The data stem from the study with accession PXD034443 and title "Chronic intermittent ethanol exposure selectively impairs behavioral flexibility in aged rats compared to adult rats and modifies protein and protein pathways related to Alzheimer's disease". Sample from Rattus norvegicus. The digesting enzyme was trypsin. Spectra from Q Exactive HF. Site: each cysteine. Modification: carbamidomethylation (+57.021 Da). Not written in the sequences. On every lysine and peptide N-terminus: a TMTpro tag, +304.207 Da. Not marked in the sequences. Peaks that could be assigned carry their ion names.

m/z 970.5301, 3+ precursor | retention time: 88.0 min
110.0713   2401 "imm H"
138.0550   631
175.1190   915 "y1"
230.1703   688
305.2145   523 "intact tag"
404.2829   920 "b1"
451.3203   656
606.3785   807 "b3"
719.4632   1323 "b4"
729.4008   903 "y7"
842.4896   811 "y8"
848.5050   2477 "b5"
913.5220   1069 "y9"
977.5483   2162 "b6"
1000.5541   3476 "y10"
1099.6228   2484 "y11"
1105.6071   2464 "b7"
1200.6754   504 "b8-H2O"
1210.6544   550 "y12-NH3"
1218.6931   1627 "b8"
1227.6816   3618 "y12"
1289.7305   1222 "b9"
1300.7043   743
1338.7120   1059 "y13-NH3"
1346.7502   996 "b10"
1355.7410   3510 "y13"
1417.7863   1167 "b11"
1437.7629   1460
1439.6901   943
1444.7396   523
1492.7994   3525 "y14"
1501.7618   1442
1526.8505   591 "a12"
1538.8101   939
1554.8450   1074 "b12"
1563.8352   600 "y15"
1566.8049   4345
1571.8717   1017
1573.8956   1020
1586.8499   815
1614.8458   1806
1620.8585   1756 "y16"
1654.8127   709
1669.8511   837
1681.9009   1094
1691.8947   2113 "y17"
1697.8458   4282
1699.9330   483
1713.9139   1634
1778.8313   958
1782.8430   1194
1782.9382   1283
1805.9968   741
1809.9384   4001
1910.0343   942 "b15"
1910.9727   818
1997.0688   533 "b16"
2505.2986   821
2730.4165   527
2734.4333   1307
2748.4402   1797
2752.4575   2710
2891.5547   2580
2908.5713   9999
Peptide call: VTTLEEQLAGAHQQVSALQQGAGIR
Confidence in the match: confident
Elemental formula: C118[13C]7H210N36[15N]2O41; Calculated mass: 2908.5691 Da; Mass error: -0.2 ppm; Matched intensity: 47%; Backbone bonds with an ion: 18 of 24; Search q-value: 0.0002; Species: Rattus norvegicus; Precursor neutral mass: 2908.568 Da; Stretches of unproven order: Q19-I24